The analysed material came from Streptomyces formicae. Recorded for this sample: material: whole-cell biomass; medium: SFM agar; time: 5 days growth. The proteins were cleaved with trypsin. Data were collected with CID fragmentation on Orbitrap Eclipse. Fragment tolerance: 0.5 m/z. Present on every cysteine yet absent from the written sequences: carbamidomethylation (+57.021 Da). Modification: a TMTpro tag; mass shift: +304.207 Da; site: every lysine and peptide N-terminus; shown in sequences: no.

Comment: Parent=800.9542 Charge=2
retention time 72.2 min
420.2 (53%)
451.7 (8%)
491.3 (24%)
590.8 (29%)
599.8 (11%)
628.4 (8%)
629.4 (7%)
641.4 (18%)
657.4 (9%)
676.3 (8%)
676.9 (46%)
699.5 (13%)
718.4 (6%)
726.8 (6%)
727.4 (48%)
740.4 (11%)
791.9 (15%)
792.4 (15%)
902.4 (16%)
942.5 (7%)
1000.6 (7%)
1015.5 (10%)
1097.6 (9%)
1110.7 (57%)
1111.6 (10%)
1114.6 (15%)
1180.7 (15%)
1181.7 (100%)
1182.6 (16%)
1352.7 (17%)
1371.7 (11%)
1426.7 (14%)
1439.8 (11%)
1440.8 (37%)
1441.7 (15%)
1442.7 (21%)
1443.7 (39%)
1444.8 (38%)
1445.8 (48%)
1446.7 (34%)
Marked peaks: 699.5 -> y6; 942.5 -> y8; 1110.7 -> y10; 1181.7 -> y11; 420.2 -> b1; 491.3 -> b2; 902.4 -> b6; 1015.5 -> b7; 1114.6 -> b8; 1426.7 -> b11; 641.4 -> b4-H2O; 1097.6 -> b8-NH3; 791.9 -> parent-H2O 2+; 1111.6 -> y10 isotope; 1182.6 -> y11 isotope
Interpretation: DAPANELVQAIR, firm, 99%
Formula: C63[13C]7H118N18[15N]2O22; Error: +2.1 ppm; Share of listed intensity explained: 43%; Bond coverage: 7 of 11; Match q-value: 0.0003; Precursor neutral mass: 1599.894 Da